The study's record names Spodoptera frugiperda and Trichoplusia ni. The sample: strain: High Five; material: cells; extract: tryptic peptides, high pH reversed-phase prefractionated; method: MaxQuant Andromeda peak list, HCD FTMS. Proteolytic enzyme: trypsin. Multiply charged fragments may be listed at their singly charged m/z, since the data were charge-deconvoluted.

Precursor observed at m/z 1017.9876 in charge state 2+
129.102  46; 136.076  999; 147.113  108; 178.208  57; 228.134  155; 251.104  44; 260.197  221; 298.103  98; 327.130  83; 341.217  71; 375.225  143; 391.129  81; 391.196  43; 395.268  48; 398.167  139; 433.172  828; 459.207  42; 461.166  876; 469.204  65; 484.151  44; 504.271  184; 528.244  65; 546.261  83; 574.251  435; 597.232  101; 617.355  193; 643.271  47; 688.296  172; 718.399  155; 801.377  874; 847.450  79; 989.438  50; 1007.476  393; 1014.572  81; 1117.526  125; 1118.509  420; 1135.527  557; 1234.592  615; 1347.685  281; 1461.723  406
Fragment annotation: y1 (147.11), y2 (260.20), y3 (375.23), y4 (504.27), y5 (617.36), y6 (718.40), y7 (847.45), y8 (1007.48), y9 (1135.53), y10 (1234.59), y11 (1347.69), y12 (1461.72), b3 (298.10), b4 (461.17), b5 (574.25), b6 (688.30), b7 (801.38), y1-H2O (129.10), y9-H2O (1117.53), y9-NH3 (1118.51), a4 (433.17), internal LN (228.13), internal LNL (341.22), internal C[+57.0215]ET (391.13), internal YLN (391.20), internal TLED (459.21), imm Y (136.08)
Rank 1: [-17.0265]-QADYLNLVQC[+57.0215]ETLEDLK (very high)
Mass error: -0.5 ppm